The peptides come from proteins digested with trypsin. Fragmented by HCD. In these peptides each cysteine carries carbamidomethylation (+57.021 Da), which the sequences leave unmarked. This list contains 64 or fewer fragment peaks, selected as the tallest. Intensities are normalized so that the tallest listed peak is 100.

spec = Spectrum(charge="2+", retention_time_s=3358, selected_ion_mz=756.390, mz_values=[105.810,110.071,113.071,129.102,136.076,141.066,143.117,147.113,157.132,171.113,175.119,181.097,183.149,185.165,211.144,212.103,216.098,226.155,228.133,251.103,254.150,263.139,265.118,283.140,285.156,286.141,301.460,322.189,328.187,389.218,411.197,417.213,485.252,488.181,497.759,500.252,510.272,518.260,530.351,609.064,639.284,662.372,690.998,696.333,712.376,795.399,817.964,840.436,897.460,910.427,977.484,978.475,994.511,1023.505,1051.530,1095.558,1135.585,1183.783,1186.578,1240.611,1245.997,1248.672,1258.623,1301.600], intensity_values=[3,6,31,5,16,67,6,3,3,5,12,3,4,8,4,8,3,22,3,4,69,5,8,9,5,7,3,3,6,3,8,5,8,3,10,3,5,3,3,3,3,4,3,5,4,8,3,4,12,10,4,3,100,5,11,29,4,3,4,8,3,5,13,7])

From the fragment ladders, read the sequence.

The precursor ion (m/z 756.390, charge 2+) has a neutral mass of 1510.765 Da.

y series, reading in from the C-terminus, initial value water plus a proton (19.018):
y1 175.119: +156.101 = R
y2 322.189: +147.070 = F
y3 485.252: +163.063 = Y
y5 712.376: +227.124 = possibly A + R, or L/I + N, or Q + V
y6 840.436: +128.060 = Q
y7 897.460: +57.024 = G
y8 994.511: +97.051 = P
y9 1095.558: +101.047 = T
y10 1258.623: +163.065 = Y
Step from the final y ion to the whole peptide (MH+): 253.15 = possibly P + R

b ladder from the N-terminus, baseline proton = 1.007:
b1 141.066: +140.059 = P with the terminal +43.01
b2 254.150: +113.084 = L/I
b3 417.213: +163.063 = Y
b4 518.260: +101.047 = T

These steps get as far as [Carbamyl]-PLYTPGQ[227.124 Da]YFR, leaving the gaps open. L = Leu or Ile.

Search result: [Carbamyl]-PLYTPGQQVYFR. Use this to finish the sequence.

227.124: QV, 227.127 by calculation
The peptide's calculated mass is 1510.757 Da.

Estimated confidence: 0.99
Identified fragments:
  994.511 y8
  254.150 b2
  141.066 b1
  113.071 a1
  1095.558 y9
  226.155 a2
  136.076 immonium Y
  1258.623 y10
  897.460 y7
  175.119 y1
  497.759 y8²⁺
  283.140 internal PGQ
  485.252 y3
  411.197 internal PGQQ
  1240.611 y10-H2O
  265.118 internal YT
  417.213 b3
  263.139 internal VY
  712.376 y5
  977.484 y8-NH3
  840.436 y6
  518.260 b4
  228.133 internal QV
  389.218 a3
  500.252 b4-H2O
  322.189 y2